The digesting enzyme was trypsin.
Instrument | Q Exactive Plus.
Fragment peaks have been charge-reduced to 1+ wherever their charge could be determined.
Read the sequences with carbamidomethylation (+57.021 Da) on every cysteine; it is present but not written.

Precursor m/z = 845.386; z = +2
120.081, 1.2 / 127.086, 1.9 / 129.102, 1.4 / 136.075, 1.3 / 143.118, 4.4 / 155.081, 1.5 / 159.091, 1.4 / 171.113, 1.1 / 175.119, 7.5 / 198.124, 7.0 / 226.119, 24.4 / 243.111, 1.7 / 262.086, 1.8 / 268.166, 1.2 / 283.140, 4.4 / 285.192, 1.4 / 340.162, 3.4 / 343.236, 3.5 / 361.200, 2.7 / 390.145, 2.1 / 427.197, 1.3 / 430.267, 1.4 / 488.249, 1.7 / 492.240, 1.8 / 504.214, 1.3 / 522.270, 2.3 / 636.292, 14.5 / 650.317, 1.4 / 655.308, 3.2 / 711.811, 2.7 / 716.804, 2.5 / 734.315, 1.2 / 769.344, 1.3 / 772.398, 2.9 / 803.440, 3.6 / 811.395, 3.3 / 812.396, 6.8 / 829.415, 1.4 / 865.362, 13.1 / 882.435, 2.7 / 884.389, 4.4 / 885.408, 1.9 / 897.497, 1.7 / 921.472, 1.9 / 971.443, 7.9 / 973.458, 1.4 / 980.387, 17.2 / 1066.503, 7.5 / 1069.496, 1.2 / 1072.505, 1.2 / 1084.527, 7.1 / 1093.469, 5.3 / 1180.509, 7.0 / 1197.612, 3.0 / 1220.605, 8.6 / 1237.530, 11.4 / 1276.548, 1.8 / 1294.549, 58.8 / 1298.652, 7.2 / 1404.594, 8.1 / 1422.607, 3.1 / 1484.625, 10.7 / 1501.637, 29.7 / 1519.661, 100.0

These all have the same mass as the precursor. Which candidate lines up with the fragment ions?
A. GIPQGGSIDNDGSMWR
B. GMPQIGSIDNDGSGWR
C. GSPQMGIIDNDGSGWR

The answer is A, GIPQGGSIDNDGSMWR. Matched b and y ion counts: 15 for A, 2 for B and 2 for C.

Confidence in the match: confident, 99%
Peaks accounted for: {"y1": 175.12, "y2": 361.20, "y3": 492.24, "y5": 636.29, "y7": 865.36, "y8": 980.39, "y9": 1093.47, "y10": 1180.51, "y11": 1237.53, "y12": 1294.55, "y13": 1422.61, "y13²⁺": 711.81, "y14": 1519.66, "b2": 171.11, "b3": 268.17, "y12-H2O": 1276.55, "y13-H2O": 1404.59, "y14-H2O": 1501.64, "a2": 143.12, "int PQ-CO": 198.12, "int PQ": 226.12, "int QGG": 243.11, "int PQG": 283.14, "int PQGG": 340.16, "int PQGGS": 427.20, "W immonium": 159.09}